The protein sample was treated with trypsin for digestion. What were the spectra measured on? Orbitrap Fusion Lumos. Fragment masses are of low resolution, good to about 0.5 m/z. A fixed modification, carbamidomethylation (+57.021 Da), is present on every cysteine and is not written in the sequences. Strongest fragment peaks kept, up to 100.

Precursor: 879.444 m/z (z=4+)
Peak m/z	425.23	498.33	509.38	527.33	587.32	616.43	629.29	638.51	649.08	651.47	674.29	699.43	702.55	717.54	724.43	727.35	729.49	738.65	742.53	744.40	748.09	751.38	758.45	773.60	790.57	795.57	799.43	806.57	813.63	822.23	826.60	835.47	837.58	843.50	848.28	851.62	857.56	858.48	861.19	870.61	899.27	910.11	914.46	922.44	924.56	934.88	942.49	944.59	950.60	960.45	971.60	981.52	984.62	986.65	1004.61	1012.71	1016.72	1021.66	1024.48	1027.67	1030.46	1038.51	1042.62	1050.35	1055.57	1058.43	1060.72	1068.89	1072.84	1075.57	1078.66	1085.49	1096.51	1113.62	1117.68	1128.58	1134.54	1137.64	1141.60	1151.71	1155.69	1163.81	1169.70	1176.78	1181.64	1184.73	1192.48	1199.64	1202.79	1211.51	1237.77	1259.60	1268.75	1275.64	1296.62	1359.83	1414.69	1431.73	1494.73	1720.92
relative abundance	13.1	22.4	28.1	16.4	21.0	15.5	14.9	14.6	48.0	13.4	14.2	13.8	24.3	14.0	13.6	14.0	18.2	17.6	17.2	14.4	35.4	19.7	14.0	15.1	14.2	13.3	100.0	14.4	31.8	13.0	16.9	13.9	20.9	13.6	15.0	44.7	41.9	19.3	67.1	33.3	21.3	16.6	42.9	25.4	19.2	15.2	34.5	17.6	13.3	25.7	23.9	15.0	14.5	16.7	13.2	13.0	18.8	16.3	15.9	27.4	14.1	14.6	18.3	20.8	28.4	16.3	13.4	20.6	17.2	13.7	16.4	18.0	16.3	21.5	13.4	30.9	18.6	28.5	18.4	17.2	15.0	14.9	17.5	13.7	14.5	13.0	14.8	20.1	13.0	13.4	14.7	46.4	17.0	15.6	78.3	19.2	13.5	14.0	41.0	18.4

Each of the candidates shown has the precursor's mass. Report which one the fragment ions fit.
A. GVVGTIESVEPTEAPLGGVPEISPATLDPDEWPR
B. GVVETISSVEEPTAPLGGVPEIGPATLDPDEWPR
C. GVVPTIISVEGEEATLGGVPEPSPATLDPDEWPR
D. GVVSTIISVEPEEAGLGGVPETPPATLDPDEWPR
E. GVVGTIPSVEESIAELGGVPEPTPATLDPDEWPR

E; GVVGTIPSVEESIAELGGVPEPTPATLDPDEWPR.

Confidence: 0.99
Fragment matches:
509.38 b6-H2O
527.33 b6
587.32 y4
649.08 y11++
699.43 y12++
748.09 y13++
799.43 y6
861.19 y15++
914.46 y7
1027.67 y8
1128.58 y9
1137.64 b12-H2O
1155.69 b12
1181.64 y10-H2O
1199.64 y10
1268.75 b13
1296.62 y11
1494.73 y13
1720.92 y15